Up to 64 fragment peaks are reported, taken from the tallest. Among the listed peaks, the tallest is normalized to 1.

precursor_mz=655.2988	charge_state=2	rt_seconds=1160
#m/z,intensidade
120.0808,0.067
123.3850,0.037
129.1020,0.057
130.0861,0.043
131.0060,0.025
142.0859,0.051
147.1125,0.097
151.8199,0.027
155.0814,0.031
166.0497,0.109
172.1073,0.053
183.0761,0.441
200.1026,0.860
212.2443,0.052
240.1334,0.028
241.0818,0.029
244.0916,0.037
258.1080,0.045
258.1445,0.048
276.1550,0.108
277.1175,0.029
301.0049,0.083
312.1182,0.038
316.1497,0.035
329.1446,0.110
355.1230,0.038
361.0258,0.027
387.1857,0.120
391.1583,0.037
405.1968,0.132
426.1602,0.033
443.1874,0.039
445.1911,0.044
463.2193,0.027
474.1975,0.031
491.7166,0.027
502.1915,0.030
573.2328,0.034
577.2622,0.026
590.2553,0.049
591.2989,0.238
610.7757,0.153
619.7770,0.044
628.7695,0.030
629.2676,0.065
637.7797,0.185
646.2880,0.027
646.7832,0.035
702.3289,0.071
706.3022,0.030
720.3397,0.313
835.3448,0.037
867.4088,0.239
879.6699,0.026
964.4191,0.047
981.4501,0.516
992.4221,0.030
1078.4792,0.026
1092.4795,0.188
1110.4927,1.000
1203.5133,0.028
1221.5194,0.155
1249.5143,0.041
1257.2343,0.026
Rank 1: AQENFEK(cm)EEK
Assignment confidence: 75%
Close rivals: none found
Observed mass: 1308.583 Da
Explained peaks:
imm. F	120.0808
y1-H2O	129.1020
y1-NH3	130.0861
y1	147.1125
a2	172.1073
b2-NH3	183.0761
b2	200.1026
EN internal	244.0916
QE internal	258.1080
y2-H2O	258.1445
y2	276.1550
FE internal	277.1175
b3-NH3	312.1182
EK(cm) internal	316.1497
b3	329.1446
y3-H2O	387.1857
ENF internal	391.1583
y3	405.1968
b4-NH3	426.1602
b4	443.1874
EK(cm)E internal	445.1911
FEK(cm) internal	463.2193
b5-NH3	573.2328
NFEK(cm) internal	577.2622
b5	590.2553
y4	591.2989
y9-H2O^2	610.7757
y9^2	619.7770
parent-H2O^2	646.2880
parent-NH3^2	646.7832
y5-H2O	702.3289
y5	720.3397
y6	867.4088
y7-NH3	964.4191
y7	981.4501
y8-H2O	1092.4795
y8	1110.4927
y9-NH3	1221.5194

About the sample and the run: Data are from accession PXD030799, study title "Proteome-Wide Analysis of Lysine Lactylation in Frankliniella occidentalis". Derived from Frankliniella sp. BIOUG14947-G11. Whole thrips ground in liquid nitrogen, urea lysis, TCA precipitation, trypsin digestion, anti-L-lactyllysine antibody immunoaffinity enrichment; nanoLC reversed-phase C18, 60 min gradient, Orbitrap data-dependent MS/MS (HCD). Sample conditions: material: whole insect; extract: anti-lactyllysine immunoaffinity enrichment. Proteins were subjected to digestion with trypsin. Acquisition details: instrument Q Exactive HF, fragmentation HCD.